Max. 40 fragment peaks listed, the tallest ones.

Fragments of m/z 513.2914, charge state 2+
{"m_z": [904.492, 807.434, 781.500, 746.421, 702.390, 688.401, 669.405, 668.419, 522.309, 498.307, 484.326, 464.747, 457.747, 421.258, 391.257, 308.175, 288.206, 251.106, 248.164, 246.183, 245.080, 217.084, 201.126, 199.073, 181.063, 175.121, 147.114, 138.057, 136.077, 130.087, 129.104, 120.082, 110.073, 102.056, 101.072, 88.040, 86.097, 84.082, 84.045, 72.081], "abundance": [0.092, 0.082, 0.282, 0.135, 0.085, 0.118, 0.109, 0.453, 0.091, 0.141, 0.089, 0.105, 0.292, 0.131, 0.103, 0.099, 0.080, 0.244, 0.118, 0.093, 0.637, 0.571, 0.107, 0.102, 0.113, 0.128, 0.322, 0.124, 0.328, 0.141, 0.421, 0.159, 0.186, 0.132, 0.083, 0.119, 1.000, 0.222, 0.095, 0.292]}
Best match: DELGIHLTK (prob. 99%)
PTMs: none
Monoisotopic mass: 1024.5553 Da
Bond coverage: 5 of 8
Protein's organism: Homo sapiens
Stretches of unproven order: D1-E2, G4-I5, H6-L7
Fragment assignments: 84.045 E-H2O immonium, 84.082 K-NH3 immonium, 86.097 L/I immonium, 88.040 a1+, 102.056 E immonium, 110.073 H immonium, 129.104 y1-H2O+, 130.087 y1-NH3+, 147.114 y1+, 217.084 a2+, 245.080 b2+, 248.164 y2+, 308.175 int. GIH, 391.257 y7++, 498.307 y4+, 668.419 y6+, 781.500 y7+

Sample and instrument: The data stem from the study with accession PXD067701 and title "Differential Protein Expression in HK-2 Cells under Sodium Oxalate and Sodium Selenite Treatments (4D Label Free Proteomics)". The sample material stems from Homo sapiens. Sample details: strain: HK-2; material: cells. Digested with trypsin. Fragment spectra were generated by HCD and measured on Q Exactive.